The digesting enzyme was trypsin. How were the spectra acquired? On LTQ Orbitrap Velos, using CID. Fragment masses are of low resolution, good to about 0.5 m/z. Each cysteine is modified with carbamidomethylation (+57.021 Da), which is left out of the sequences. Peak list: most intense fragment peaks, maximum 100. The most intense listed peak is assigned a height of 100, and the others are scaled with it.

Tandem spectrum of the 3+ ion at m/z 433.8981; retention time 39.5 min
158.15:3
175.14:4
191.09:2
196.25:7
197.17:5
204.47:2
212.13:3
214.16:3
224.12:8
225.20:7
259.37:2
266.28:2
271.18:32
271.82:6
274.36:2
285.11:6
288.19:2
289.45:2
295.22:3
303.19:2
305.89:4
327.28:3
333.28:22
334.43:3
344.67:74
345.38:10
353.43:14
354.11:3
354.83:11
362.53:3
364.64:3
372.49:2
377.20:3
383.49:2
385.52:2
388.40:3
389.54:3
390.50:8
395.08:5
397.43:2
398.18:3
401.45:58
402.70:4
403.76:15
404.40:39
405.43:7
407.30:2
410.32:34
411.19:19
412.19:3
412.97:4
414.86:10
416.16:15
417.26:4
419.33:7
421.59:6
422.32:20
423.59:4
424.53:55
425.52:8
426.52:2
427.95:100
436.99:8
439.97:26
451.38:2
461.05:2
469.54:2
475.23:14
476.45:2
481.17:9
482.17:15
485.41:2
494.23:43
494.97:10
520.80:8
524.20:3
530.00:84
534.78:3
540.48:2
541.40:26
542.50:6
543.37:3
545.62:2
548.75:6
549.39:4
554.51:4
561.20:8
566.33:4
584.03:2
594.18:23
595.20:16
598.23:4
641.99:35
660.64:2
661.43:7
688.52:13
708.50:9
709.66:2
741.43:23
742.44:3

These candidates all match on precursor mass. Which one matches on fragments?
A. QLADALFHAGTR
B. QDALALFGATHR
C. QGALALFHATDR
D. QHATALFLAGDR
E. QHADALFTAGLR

Option A. b and y ions with a match: 12 for A, 9 for B, 4 for C, 4 for D and 9 for E.

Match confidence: high
Assignments:
- 175.14: y1
- 333.28: y3
- 404.40: y4
- 541.40: y5
- 271.18: y5 2+
- 688.52: y6
- 344.67: y6 2+
- 401.45: y7 2+
- 436.99: y8 2+
- 494.23: y9 2+
- 530.00: y10 2+
- 410.32: b4-H2O
- 439.97: b8-H2O 2+
- 405.43: y4 M+1
- 542.50: y5 M+1